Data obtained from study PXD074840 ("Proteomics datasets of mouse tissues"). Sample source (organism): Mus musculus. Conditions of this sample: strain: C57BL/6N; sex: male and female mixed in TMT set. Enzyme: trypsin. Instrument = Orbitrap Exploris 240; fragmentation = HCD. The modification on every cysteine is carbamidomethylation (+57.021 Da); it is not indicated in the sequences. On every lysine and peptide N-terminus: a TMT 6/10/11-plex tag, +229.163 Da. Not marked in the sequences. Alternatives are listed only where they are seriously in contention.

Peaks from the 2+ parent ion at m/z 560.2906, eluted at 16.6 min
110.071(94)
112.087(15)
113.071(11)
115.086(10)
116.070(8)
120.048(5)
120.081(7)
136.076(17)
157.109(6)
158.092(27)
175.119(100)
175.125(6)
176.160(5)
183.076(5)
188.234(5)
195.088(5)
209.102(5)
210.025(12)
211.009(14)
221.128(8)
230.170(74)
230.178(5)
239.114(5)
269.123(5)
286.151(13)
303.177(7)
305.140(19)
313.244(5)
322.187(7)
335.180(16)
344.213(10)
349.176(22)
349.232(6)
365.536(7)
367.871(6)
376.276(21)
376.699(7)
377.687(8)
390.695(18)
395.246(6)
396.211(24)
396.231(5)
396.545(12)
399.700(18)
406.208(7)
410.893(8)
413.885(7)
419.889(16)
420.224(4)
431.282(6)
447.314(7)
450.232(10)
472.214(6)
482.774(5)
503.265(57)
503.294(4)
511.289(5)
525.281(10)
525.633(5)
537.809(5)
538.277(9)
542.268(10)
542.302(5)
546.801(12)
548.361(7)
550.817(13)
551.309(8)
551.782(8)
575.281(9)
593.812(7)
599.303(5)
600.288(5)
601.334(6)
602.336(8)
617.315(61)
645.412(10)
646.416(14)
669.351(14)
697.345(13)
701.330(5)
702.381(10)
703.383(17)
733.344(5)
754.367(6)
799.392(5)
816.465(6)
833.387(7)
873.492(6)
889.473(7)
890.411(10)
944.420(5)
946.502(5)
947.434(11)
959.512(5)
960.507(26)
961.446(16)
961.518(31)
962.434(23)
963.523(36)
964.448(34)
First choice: GTDGHTFR (confidence 90%)
Mods: only the fixed ones; Formula: C45[13C]4H75N14[15N]O15; Calculated monoisotopic mass: 1118.5672 Da; Error: -0.5 ppm; Backbone bonds with an ion: 5 of 7; Source protein: Ectonucleoside triphosphate diphosphohydrolase 5 (Entpd5, Q9WUZ9); Protein positions: 261-268
Peak labels: y(1) = 175.119, y(2) = 322.187, y(5) = 617.315, y(7) = 833.387, b(3) = 503.265, b(5) = 697.345, b(5) 2+ = 349.176, b(6) 2+ = 399.700, y(1)-H2O = 157.109, y(1)-NH3 = 158.092, y(3)-NH3 = 406.208, y(5)-H2O = 599.303, y(5)-NH3 = 600.288, b(6)-H2O 2+ = 390.695, a(5) = 669.351, prec-NH3 2+ = 551.782, Imm-H = 110.071, Imm-R-NH3 = 112.087, Imm-F = 120.081, intact tag = 230.170